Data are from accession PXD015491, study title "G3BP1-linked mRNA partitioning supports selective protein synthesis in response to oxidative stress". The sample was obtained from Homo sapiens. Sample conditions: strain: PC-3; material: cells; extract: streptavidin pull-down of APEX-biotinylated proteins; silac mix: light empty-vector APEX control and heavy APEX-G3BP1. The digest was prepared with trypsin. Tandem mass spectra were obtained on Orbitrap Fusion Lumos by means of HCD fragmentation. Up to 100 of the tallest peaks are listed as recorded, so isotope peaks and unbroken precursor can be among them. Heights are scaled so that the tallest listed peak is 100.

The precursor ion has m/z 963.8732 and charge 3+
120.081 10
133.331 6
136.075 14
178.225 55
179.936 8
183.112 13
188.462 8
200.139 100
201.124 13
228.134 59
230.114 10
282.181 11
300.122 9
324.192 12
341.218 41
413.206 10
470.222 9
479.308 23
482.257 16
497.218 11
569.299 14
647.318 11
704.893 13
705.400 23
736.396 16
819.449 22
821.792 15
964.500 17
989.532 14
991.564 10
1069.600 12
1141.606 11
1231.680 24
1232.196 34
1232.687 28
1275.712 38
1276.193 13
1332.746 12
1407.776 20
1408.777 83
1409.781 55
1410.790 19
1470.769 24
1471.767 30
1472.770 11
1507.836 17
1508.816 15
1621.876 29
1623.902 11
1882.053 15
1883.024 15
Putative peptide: NLISPDLGVVFLNVPENLK(+8.01)NPEPNIK(+8.01)
Estimated confidence: strong, 90%
PTMs: a heavy SILAC label on K19 and a heavy SILAC label on K26
Mass error: -0.2 ppm
Intensity explained: 56%
Bonds covered: 10 of 25
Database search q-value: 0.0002
Source protein: Microtubule-associated protein 1B (MAP1B, P46821)
Species: Homo sapiens
Observed mass: 2888.598 Da
Residues whose order the peaks leave open: N1-L2, P5-V10, F11-L12, P15-K19, P21-E22, P23-K26
Peak labels: y4 at 479.308; y6 at 705.400; y7 at 819.449; y12 at 1408.777; y12(2+) at 704.893; y13 at 1507.836; y14 at 1621.876; y16 at 1882.053; y22(2+) at 1231.680; b2 at 228.134; b3 at 341.218; b3-17 at 324.192; b7-17 at 736.396; b10-17 at 991.564; a2 at 200.139; int(IS-18) at 183.112; int(IS) at 201.124; int(ISPD) at 413.206; int(PDLGV) at 482.257; immonium F at 120.081; y12+i at 1409.781; y12+2i at 1410.790